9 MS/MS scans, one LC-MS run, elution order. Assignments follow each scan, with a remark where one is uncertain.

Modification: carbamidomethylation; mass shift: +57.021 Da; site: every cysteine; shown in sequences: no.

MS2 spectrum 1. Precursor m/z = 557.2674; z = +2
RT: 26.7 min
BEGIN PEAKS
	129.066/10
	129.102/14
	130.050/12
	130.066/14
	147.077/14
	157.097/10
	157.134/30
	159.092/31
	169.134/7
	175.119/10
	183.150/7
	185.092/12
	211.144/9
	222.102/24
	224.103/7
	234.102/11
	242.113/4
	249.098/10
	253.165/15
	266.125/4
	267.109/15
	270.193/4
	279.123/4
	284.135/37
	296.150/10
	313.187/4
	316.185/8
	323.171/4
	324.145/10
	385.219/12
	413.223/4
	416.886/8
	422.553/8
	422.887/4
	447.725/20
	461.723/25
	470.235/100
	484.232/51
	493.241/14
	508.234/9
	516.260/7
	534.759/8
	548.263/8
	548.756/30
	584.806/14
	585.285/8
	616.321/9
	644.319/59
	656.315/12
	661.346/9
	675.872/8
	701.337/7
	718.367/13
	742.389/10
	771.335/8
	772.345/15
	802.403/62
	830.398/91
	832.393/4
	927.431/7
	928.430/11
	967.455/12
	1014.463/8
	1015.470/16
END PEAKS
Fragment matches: 147.077 (y1), 284.135 (y2), 270.193 (b2), 385.219 (b3), 516.260 (b4), 644.319 (b5), 830.398 (b6), 967.455 (b7), 484.232 (b7^2), 129.066 (y1-H2O), 130.050 (y1-NH3), 266.125 (y2-H2O), 267.109 (y2-NH3), 253.165 (b2-NH3), 616.321 (a5), 802.403 (a6), 548.263 (prec-H2O^2), 548.756 (prec-NH3^2), 159.092 (immonium W)
Best candidate: IRDMQWHQ
ID confidence: high
Chemical formula: C48H72N16O13S
Error: +1.5 ppm
Taxon: Bos taurus

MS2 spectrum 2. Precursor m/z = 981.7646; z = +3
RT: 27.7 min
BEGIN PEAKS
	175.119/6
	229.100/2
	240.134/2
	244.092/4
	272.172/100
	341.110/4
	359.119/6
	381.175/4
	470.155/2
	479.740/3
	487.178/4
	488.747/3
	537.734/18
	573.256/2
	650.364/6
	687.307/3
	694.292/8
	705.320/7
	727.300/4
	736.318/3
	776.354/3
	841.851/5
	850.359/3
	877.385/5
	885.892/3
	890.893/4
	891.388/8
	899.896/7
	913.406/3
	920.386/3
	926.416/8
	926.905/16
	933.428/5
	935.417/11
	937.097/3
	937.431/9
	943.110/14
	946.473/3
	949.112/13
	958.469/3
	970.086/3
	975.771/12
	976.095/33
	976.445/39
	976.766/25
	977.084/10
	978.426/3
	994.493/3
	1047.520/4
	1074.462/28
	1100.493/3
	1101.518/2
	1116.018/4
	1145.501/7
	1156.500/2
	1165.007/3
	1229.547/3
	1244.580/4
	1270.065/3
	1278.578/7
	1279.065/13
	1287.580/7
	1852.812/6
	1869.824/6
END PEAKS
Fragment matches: 175.119 (y1), 272.172 (y2), 694.292 (y6), 920.386 (y8), 1074.462 (y10), 537.734 (y10^2), 1145.501 (y11), 573.256 (y11^2), 1244.580 (y12), 1100.493 (y21^2), 1165.007 (y22^2), 244.092 (b2), 359.119 (b3), 487.178 (b4), 736.318 (b13^2), 850.359 (b15^2), 899.896 (b16^2), 1869.824 (b17), 935.417 (b17^2), 488.747 (y10-H3PO4^2), 1047.520 (y11-H3PO4), 958.469 (y19-H3PO4^2), 1116.018 (y22-H3PO4^2), 1156.500 (y22-NH3^2), 341.110 (b3-H2O), 470.155 (b4-NH3), 841.851 (b15-NH3^2), 890.893 (b16-H2O^2), 891.388 (b16-NH3^2), 1852.812 (b17-NH3), 926.416 (b17-H2O^2), 926.905 (b17-NH3^2), 1287.580 (b25-H3PO4^2), 949.112 (prec-H3PO4^3), 975.771 (prec-H2O^3), 976.095 (prec-NH3^3), 229.100 (int. PM), 381.175 (int. PGPE)
Best candidate: QDDQKEEGARGPCPMVAPGPEGPST[Phospho]PR
ID confidence: fairly high
Alternative assignments: QDDQKEEGARGPCPMVAPGPEGPS[Phospho]TPR [very low]
The site of the modification is ambiguous.
Chemical formula: C117H188N37O46PS2
Error: +1.1 ppm
Taxon: Bos taurus

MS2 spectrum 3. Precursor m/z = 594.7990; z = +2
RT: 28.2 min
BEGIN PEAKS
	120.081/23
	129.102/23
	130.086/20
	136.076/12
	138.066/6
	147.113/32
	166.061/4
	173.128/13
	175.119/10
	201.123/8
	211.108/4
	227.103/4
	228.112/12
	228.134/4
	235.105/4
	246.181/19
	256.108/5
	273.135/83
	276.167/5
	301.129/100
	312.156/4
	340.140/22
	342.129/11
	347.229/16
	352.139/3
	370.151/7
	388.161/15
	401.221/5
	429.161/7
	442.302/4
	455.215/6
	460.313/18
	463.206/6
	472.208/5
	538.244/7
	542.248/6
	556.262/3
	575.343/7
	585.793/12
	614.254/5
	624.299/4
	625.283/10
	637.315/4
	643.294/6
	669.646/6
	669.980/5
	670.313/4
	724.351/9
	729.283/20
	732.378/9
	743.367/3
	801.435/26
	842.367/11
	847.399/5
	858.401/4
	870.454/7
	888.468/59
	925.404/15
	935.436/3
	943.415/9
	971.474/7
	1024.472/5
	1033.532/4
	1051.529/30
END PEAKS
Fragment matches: nothing assigned
Best candidate: not identified

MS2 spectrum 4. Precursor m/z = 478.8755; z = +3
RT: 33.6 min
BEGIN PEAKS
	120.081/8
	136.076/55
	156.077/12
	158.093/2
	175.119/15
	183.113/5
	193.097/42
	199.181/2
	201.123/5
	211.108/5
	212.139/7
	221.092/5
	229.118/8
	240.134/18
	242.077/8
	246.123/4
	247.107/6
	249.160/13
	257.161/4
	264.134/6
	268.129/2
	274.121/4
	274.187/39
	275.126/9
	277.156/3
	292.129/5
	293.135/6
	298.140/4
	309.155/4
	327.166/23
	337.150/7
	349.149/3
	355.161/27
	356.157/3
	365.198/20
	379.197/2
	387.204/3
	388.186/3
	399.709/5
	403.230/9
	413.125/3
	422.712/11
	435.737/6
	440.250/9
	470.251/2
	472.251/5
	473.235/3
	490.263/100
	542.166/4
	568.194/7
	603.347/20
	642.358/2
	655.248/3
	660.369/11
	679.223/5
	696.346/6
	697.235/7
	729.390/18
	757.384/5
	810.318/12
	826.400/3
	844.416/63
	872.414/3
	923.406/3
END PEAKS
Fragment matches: 156.077 (y1), 293.135 (y2), 568.194 (y4), 697.235 (y5), 810.318 (y6), 923.406 (y7), 221.092 (b2), 349.149 (b3), 275.126 (y2-H2O), 679.223 (y5-H2O), 193.097 (a2), 413.125 (int. CDH), 542.166 (int. ECDH), 136.076 (immonium Y)
Best candidate: GYQYILECDHH
ID confidence: high
Chemical formula: C63H87N17O20S
Error: +0.9 ppm
Taxon: Bos taurus

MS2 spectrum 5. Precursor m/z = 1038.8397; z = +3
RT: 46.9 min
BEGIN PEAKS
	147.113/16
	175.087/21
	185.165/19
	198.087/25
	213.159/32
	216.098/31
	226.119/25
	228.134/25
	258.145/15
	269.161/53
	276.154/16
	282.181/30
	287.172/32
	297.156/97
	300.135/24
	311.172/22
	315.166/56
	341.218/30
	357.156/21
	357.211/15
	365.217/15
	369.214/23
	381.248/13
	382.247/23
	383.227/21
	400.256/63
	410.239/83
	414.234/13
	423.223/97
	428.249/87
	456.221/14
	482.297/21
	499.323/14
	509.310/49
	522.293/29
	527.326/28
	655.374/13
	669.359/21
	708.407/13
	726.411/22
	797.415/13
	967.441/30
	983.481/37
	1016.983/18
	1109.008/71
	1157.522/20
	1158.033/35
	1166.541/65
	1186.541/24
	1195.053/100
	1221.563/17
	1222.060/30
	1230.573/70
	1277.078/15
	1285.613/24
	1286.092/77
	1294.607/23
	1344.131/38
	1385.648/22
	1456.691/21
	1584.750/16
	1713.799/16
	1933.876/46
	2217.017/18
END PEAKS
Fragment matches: 147.113 (y1), 276.154 (y2), 423.223 (y3), 522.293 (y4), 669.359 (y5), 797.415 (y6), 983.481 (y8), 1385.648 (y11), 1456.691 (y12), 1584.750 (y13), 1713.799 (y14), 1933.876 (y16), 967.441 (y16^2), 1016.983 (y17^2), 1166.541 (y19^2), 1195.053 (y20^2), 1230.573 (y21^2), 1294.607 (y22^2), 1344.131 (y23^2), 216.098 (b3), 315.166 (b4), 428.249 (b5), 527.326 (b6), 655.374 (b7), 726.411 (b8), 258.145 (y2-H2O), 2217.017 (y18-H2O), 1109.008 (y18-H2O^2), 1157.522 (y19-H2O^2), 1158.033 (y19-NH3^2), 1186.541 (y20-NH3^2), 1221.563 (y21-H2O^2), 1222.060 (y21-NH3^2), 1286.092 (y22-NH3^2), 198.087 (b3-H2O), 297.156 (b4-H2O), 410.239 (b5-H2O), 509.310 (b6-H2O), 708.407 (b8-H2O), 287.172 (a4), 400.256 (a5), 499.323 (a6), 185.165 (int. VL-CO), 213.159 (int. VL), 226.119 (int. AGP), 228.134 (int. VQ), 300.135 (int. PW[Oxidation]), 341.218 (int. LVQ), 357.156 (int. GPW[Oxidation]), 357.211 (int. GSVL), 456.221 (int. GPW[Oxidation]V)
Best candidate: AGSVLVQAGPW[Oxidation]VGYEQANCKGEQFVFEK
ID confidence: low
Alternative assignments: AGSVLVQAGP[Oxidation]WVGYEQANCKGEQFVFEK [very low]
The site of the modification is ambiguous.

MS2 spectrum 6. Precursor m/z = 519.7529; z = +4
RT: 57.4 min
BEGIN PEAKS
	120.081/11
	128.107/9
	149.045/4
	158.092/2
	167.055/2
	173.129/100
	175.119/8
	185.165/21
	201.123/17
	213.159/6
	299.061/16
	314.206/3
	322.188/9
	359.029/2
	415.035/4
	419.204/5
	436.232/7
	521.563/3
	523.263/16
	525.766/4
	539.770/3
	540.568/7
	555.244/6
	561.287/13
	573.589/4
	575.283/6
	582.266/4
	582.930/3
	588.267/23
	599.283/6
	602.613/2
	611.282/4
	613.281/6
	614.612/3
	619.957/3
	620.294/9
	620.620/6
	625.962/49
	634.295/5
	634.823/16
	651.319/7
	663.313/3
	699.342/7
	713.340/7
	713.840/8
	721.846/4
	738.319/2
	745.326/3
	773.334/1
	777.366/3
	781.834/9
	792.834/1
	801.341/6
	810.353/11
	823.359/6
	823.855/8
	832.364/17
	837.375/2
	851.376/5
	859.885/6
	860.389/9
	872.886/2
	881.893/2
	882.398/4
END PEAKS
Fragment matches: 175.119 (y1), 322.188 (y2), 436.232 (y3), 523.263 (y4), 651.319 (y5), 738.319 (y12^2), 781.834 (y13^2), 832.364 (y14^2), 881.893 (y15^2), 201.123 (b2), 314.206 (b3), 158.092 (y1-NH3), 419.204 (y3-NH3), 634.295 (y5-NH3), 773.334 (y13-NH3^2), 823.359 (y14-H2O^2), 823.855 (y14-NH3^2), 872.886 (y15-H2O^2), 173.129 (a2), 185.165 (int. IV-CO), 213.159 (int. IV), 120.081 (immonium F), 882.398 (y15^2 M+1)
Best candidate: SIIVTSGPWVAFEQSNFR and a calcium ion in place of two protons (+37.947 Da), position not fixed by the fragments
ID confidence: fairly high
Taxon: Bos taurus

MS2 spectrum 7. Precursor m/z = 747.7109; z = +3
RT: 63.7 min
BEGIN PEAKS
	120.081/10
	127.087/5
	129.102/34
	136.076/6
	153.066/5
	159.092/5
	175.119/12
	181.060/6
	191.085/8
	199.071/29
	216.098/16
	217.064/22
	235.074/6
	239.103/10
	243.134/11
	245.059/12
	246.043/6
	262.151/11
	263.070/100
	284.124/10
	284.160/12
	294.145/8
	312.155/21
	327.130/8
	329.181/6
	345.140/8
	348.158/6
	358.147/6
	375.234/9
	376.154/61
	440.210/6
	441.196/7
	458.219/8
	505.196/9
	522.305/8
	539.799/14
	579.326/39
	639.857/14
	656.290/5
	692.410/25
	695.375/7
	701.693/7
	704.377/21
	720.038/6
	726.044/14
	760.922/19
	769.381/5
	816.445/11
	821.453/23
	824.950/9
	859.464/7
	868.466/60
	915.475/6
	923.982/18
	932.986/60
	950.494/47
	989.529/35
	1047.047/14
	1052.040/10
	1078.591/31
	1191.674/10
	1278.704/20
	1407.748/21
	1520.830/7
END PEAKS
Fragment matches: 175.119 (y1), 262.151 (y2), 375.234 (y3), 522.305 (y4), 579.326 (y5), 692.410 (y6), 821.453 (y7), 950.494 (y8), 1078.591 (y9), 539.799 (y9^2), 1191.674 (y10), 1278.704 (y11), 639.857 (y11^2), 1407.748 (y12), 704.377 (y12^2), 1520.830 (y13), 760.922 (y13^2), 824.950 (y14^2), 868.466 (y15^2), 932.986 (y16^2), 989.529 (y17^2), 1047.047 (y18^2), 263.070 (b2), 376.154 (b3), 505.196 (b4), 695.375 (y12-H2O^2), 859.464 (y15-H2O^2), 923.982 (y16-H2O^2), 199.071 (b2-CH4SO), 245.059 (b2-H2O), 312.155 (b3-CH4SO), 358.147 (b3-H2O), 441.196 (b4-CH4SO), 656.290 (b6-CH4SO), 235.074 (a2), 348.158 (a3), 726.044 (prec-CH4SO^3), 216.098 (int. SQ), 243.134 (int. LE), 327.130 (int. ESQ-H2O), 329.181 (int. SQI), 345.140 (int. ESQ), 120.081 (immonium F)
Best candidate: M[Oxidation]DLESQIESLKEELGFLSR isolated at M+1
ID confidence: high
Chemical formula: C96H158N24O35S
Taxon: Bos taurus

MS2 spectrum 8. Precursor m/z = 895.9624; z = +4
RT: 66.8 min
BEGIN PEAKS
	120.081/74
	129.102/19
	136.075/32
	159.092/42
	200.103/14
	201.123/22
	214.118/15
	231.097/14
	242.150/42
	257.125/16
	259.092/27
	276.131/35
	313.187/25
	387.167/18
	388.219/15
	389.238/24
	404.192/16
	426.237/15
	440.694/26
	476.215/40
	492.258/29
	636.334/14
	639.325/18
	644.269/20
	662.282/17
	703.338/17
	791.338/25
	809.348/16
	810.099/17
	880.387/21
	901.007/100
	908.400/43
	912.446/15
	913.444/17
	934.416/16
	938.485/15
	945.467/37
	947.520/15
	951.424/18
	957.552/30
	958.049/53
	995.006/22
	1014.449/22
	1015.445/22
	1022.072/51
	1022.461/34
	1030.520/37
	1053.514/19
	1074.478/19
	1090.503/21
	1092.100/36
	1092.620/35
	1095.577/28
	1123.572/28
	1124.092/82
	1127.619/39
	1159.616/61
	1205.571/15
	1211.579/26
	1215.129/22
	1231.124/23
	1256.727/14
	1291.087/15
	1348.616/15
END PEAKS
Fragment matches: 389.238 (y3), 947.520 (y8), 1256.727 (y11), 901.007 (y15^2), 957.552 (y16^2), 1022.072 (y17^2), 1095.577 (y18^2), 1124.092 (y19^2), 1159.616 (y20^2), 259.092 (b2), 662.282 (b5), 809.348 (b6), 880.387 (b7), 951.424 (b8), 1022.461 (b9), 1211.579 (b21^2), 129.102 (y1-H2O), 388.219 (y6-H2O^2), 1092.100 (y19-CH4SO^2), 1127.619 (y20-CH4SO^2), 1215.129 (y21-NH3^2), 644.269 (b5-H2O), 791.338 (b6-H2O), 231.097 (a2), 200.103 (int. QA), 214.118 (int. AAA), 242.150 (int. LQ), 257.125 (int. QQ), 313.187 (int. ALQ), 404.192 (int. FQQ), 120.081 (immonium F), 136.075 (immonium Y), 159.092 (immonium W), 958.049 (y16^2 M+1)
Best candidate: EEFQQFAAALQAGM[Oxidation]EIGW[Dioxidation]LRPVIGPQYLLEK
ID confidence: fairly high
Chemical formula: C164H250N40O48S
Error: +3.7 ppm
Taxon: Bos taurus

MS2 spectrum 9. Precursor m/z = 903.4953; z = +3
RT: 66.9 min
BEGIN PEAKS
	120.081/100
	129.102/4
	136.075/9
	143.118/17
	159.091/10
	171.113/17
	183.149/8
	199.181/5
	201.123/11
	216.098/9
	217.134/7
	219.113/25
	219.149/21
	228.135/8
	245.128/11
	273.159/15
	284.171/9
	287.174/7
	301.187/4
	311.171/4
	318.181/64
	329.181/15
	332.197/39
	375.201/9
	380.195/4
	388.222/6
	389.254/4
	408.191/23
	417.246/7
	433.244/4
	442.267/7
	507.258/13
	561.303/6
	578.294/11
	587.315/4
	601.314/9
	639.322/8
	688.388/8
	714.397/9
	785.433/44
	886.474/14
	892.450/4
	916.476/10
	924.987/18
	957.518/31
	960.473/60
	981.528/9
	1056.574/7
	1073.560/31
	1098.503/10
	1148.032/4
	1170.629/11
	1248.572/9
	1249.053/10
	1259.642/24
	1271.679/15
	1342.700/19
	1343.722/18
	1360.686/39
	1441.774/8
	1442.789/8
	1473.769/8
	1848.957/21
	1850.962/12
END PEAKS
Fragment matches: 284.171 (y2), 688.388 (y6), 785.433 (y7), 886.474 (y8), 957.518 (y9), 1056.574 (y10), 1170.629 (y11), 1271.679 (y12), 1342.700 (y13), 1441.774 (y14), 1848.957 (y17), 924.987 (y17^2), 981.528 (y18^2), 171.113 (b2), 318.181 (b3), 417.246 (b4), 129.102 (y1-H2O), 916.476 (y17-NH3^2), 143.118 (a2), 389.254 (a4), 201.123 (int. SL), 216.098 (int. QS), 217.134 (int. PF-CO), 228.135 (int. VQ), 245.128 (int. PF), 311.171 (int. QSL-H2O), 329.181 (int. QSL), 375.201 (int. FVQ), 408.191 (int. PFY), 442.267 (int. QSLI), 507.258 (int. PFYV), 578.294 (int. PFYVA), 639.322 (int. PGSFLH), 120.081 (immonium F), 136.075 (immonium Y), 1442.789 (y14 M+1)
Best candidate: GIFVQSLIPFYVATNVATPGSFLHK isolated at M+2
ID confidence: high
Chemical formula: C130H196N30O33
Taxon: Bos taurus

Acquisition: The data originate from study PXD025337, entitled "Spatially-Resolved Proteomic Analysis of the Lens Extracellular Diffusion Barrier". The sample analysed here came from Bos taurus. Experimental condition: material: lens cortex (laser capture microdissected). Digestion protease: trypsin. Data were collected with HCD fragmentation on Q Exactive Plus.